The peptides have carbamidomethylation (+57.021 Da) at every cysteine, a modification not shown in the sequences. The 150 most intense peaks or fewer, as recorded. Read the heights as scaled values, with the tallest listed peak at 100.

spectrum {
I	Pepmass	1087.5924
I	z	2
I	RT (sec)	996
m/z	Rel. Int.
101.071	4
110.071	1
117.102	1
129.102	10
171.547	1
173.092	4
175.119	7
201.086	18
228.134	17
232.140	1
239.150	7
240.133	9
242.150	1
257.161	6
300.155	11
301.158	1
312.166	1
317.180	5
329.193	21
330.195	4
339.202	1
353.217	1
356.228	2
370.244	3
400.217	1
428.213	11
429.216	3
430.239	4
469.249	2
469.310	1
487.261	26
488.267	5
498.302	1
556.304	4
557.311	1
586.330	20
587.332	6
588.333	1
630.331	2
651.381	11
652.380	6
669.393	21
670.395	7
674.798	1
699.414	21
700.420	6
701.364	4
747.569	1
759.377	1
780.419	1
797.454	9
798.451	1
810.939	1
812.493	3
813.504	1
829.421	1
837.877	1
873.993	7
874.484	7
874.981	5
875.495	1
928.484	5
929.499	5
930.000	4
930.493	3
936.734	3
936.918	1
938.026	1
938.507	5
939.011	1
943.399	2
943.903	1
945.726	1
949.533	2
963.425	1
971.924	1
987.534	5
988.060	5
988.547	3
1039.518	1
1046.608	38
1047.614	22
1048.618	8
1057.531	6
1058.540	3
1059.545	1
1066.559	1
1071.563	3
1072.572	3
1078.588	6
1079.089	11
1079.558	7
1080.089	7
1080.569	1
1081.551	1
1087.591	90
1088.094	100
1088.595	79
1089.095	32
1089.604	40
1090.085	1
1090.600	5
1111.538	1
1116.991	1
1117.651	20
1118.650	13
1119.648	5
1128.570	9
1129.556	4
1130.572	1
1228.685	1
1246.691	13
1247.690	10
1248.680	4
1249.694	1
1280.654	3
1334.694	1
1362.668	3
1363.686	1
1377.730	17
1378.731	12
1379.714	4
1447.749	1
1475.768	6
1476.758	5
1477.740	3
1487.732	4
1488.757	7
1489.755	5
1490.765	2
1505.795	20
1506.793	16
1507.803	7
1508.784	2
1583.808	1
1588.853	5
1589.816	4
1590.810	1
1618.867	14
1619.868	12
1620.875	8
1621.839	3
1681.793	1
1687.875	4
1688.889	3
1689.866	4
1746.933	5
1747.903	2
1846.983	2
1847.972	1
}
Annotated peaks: 101.07 -> Imm-Q, 110.07 -> Imm-H, 173.09 -> a2, 175.12 -> y1, 201.09 -> b2, 228.13 -> internal-VQ, 232.14 -> y2, 242.15 -> internal-LQ, 257.16 -> internal-QK, 300.16 -> b3, 301.16 -> b3 iso1, 312.17 -> y3-NH3, 329.19 -> y3, 330.20 -> y3 iso1, 356.23 -> internal-VQK, 370.24 -> internal-QKL, 400.22 -> a4, 428.21 -> b4, 429.22 -> b4 iso1, 430.24 -> y4, 469.25 -> y5-H2O, 469.31 -> internal-VQKL, 487.26 -> y5, 488.27 -> y5 iso1, 498.30 -> internal-QKLQ, 556.30 -> b5, 557.31 -> b5 iso1, 586.33 -> y6, 587.33 -> y6 iso1, 588.33 -> y6 iso2, 651.38 -> b6-H2O, 652.38 -> b6-H2O iso1, 669.39 -> b6, 670.40 -> b6 iso1, 699.41 -> y7, 700.42 -> y7 iso1, 780.42 -> b7-NH3, 797.45 -> b7, 798.45 -> b7 iso1, 812.49 -> y8, 873.99 -> y16²⁺, 928.48 -> b8, 929.50 -> y17-NH3²⁺, 930.00 -> y17-NH3²⁺ iso1, 930.49 -> y17-NH3²⁺ iso2, 938.03 -> y17²⁺, 1039.52 -> b9-H2O, 1046.61 -> y10, 1047.61 -> y10 iso1, 1048.62 -> y10 iso2, 1057.53 -> b9, 1058.54 -> b9 iso1, 1059.55 -> b9 iso2, 1078.59 -> parent-H2O²⁺, 1079.09 -> parent-NH3²⁺, 1087.59 -> parent²⁺, 1088.09 -> parent²⁺ iso1, 1088.60 -> parent²⁺ iso2, 1089.10 -> parent²⁺ iso3, 1111.54 -> b10-NH3, 1117.65 -> y11, 1118.65 -> y11 iso1, 1119.65 -> y11 iso2, 1128.57 -> b10, 1228.69 -> y12-H2O, 1246.69 -> y12, 1247.69 -> y12 iso1, 1334.69 -> a12, 1362.67 -> b12, 1377.73 -> y13, 1378.73 -> y13 iso1, 1475.77 -> b13, 1476.76 -> b13 iso1, 1488.76 -> y14-NH3, 1489.76 -> y14-NH3 iso1, 1490.77 -> y14-NH3 iso2, 1505.80 -> y14, 1506.79 -> y14 iso1, 1507.80 -> y14 iso2, 1588.85 -> b14, 1618.87 -> y15, 1619.87 -> y15 iso1, 1620.88 -> y15 iso2
Peptide: AEVQKLQMEAPHIIVGTPGR (prob. 99%)
PTMs: none
Chemical formula: C95H160N28O28S
Calculated monoisotopic mass: 2173.1678 Da
Precursor mass error: +1.1 ppm
Share of listed intensity explained: 80%
From protein: Eukaryotic initiation factor 4A-I (EIF4A1, P60842)
Observed mass: 2173.170 Da
Order not fixed by the main ion series: A1-E2, P11-H12

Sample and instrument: The sample originates from Homo sapiens. Proteolytic enzyme: trypsin. Which fragmentation method? HCD.